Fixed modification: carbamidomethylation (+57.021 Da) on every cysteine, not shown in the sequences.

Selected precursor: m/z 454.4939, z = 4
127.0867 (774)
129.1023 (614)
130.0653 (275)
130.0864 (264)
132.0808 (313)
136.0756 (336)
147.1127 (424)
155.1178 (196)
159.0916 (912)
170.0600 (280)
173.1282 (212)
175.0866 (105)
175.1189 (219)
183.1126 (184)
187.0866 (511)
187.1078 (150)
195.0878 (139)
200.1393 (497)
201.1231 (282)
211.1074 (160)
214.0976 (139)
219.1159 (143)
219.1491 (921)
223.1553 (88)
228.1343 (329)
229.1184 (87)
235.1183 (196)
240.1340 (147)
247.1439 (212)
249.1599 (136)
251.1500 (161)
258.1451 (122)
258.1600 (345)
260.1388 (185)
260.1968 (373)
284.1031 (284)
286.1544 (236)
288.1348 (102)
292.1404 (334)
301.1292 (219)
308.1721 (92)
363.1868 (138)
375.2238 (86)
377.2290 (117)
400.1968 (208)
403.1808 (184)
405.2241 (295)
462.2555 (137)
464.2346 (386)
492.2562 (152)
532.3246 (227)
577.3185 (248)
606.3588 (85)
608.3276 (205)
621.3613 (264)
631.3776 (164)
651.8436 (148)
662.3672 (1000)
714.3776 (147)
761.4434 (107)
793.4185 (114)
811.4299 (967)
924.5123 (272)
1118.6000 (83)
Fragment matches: 147.1127 is y1; 363.1868 is y3; 464.2346 is y4; 577.3185 is y5; 714.3776 is y6; 811.4299 is y7; 924.5123 is y8; 1118.6000 is y10; 608.3276 is y11^2+; 651.8436 is y12^2+; 286.1544 is b2; 400.1968 is b3; 129.1023 is y1-18; 130.0864 is y1-17; 258.1451 is y2-18; 793.4185 is y7-18; 258.1600 is a2; 292.1404 is int(PGH); 308.1721 is int(GHL); 405.2241 is int(PGHL); 159.0916 is immonium W
Call: VWNLSPGHLPHITSEK
Certainty: 0.99
Modifications: none | Elemental formula: C83H127N23O23 | Calculated monoisotopic mass: 1813.9475 Da | Precursor mass error: -0.6 ppm | Share of listed intensity explained: 38% | Backbone bonds with an ion: 12 of 15 | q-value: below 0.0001 | Protein: glycerol kinase (LOC127366199, A0A8C4HTV9) | Protein's organism: Dicentrarchus labrax | Neutral mass: 1813.946 Da | Order not shown by the fragments: V1-W2, G7-H8, S14-E15

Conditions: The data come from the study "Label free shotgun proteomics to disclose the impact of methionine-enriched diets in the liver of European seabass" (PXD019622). The biological source of the sample is Dicentrarchus labrax. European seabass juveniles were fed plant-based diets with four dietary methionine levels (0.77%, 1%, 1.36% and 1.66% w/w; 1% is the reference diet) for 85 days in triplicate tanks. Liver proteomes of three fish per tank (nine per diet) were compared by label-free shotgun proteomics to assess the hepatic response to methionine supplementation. Conditions of this sample: material: liver; time: 85 days of feeding. The peptides come from proteins digested with trypsin. Source instrument: Q Exactive.